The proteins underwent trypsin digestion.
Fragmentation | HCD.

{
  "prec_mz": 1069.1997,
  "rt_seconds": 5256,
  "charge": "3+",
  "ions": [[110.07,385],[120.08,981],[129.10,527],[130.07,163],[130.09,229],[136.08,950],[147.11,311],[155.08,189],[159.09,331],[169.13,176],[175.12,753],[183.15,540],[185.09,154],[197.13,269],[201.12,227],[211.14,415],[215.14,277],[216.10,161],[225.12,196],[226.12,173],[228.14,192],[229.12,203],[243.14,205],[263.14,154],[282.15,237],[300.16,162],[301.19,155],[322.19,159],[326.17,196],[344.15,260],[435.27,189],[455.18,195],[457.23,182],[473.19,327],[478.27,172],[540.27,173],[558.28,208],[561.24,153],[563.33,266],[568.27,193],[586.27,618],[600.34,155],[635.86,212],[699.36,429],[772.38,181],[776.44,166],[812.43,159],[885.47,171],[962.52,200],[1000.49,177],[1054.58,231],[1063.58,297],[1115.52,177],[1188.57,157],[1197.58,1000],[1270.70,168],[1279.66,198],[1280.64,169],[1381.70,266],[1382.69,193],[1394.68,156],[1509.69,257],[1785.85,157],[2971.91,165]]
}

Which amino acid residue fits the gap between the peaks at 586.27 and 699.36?
The spacing of 113.09 matches leucine or isoleucine (L/I), whose residue mass is 113.08.

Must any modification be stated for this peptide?
No modifications to list.

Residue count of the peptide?
Length: 27 residues.

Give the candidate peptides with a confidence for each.
1. ELDDIIIPPSPVMYLDDSETWNVQLFR	firm

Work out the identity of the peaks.
- 120.08: immonium F
- 136.08: immonium Y
- 159.09: immonium W
- 169.13: int(PV-CO)
- 175.12: y1
- 183.15: int(IP-CO)
- 185.09: int(PS)
- 197.13: int(PV)
- 201.12: int(LD-CO)
- 211.14: int(IP)
- 215.14: a2
- 225.12: b2-H2O
- 228.14: int(VQ)
- 229.12: int(LD)
- 243.14: b2
- 282.15: int(PPS)
- 322.19: y2
- 344.15: int(LDD)
- 435.27: y3
- 455.18: b4-H2O
- 457.23: int(LDDI)
- 473.19: b4
- 478.27: int(PPSPV)
- 558.28: a5
- 563.33: y4
- 568.27: b5-H2O
- 586.27: b5
- 699.36: b6
- 776.44: y6
- 812.43: b7
- 962.52: y7
- 1063.58: y8
- 1188.57: y20-H2O++
- 1197.58: y20++
- 1279.66: y10
- 1394.68: y11
- 1509.69: y12
- 1785.85: y14

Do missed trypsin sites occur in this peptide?
There are none.

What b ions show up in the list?
b2, b4, b5, b6 and b7.

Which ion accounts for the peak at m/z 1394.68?
mz=1394.68; ion=y11; description=the last 11 residues (DSETWNVQLFR), charge 1+

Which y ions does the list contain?
y1, y2, y3, y4, y6, y7, y8, y10, y11, y12, y14 and y20.